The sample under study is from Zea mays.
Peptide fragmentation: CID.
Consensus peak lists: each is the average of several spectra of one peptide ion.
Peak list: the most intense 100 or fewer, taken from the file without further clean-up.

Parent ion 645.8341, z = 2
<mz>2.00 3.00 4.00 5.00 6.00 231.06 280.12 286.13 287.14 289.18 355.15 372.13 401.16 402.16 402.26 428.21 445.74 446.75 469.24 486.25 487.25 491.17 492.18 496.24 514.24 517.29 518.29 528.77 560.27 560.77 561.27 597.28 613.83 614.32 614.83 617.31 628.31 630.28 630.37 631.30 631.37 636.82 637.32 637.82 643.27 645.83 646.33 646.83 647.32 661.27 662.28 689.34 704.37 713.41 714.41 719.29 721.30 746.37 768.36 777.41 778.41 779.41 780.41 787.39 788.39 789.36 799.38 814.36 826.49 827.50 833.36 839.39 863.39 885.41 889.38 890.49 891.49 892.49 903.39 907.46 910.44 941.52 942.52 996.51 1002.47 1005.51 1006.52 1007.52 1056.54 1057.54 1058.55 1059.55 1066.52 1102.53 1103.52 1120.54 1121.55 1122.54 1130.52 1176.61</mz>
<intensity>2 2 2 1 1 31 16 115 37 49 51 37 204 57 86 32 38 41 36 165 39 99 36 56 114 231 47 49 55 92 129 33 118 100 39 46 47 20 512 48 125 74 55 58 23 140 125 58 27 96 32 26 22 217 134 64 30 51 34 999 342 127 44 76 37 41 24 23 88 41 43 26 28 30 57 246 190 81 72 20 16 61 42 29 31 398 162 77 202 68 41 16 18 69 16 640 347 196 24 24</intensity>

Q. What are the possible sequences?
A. {"GIDDIM[Oxidation]LN[Deamidated]LAAK": "near certain, 99%"}

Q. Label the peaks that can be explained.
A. int(DD) 231.06; b4 401.16; b4+i 402.16; y4 402.26; y8²⁺ 445.74; a5 486.25; a5+i 487.25; int(DDIM[Oxidation]) 491.17; int(DDIM[Oxidation])+i 492.18; b5-H2O 496.24; b5 514.24; y5 517.29; y5+i 518.29; y10-CH4SO²⁺ 528.77; y10²⁺ 560.77; b6-CH4SO 597.28; precursor-CH4SO²⁺ 613.83; precursor-CH4SO²⁺+i 614.32; precursor-CH4SO²⁺+2i 614.83; y11²⁺ 617.31; y6 630.37; y6+i 631.37; precursor-H2O²⁺ 636.82; precursor-H2O²⁺+i 637.32; precursor-H2O²⁺+2i 637.82; b6-H2O 643.27; precursor²⁺ 645.83; precursor²⁺+i 646.33; precursor²⁺+2i 646.83; precursor²⁺+3i 647.32; b6 661.27; b6+i 662.28; y7-CH4SO 713.41; y7-CH4SO+i 714.41; y7 777.41; y7+i 778.41; y7+2i 779.41; y7+3i 780.41; y8-CH4SO 826.49; y8-CH4SO+i 827.50; b8 889.38; y8 890.49; y8+i 891.49; y8+2i 892.49; y9-CH4SO 941.52; y9-CH4SO+i 942.52; b9 1002.47; y9 1005.51; y9+i 1006.52; y9+2i 1007.52; y10-CH4SO 1056.54; y10-CH4SO+i 1057.54; y10-CH4SO+2i 1058.55; y10-CH4SO+3i 1059.55; y10-H2O 1102.53; y10-H2O+i 1103.52; y10 1120.54; y10+i 1121.55; y10+2i 1122.54

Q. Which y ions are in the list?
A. y4, y5, y6, y7, y8, y9, y10 and y11.

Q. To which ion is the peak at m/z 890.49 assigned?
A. The identity of the m/z 890.49 peak is y8: the last 8 residues (IMLNLAAK), charge 1+.

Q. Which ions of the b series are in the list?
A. b4, b5, b6, b8 and b9.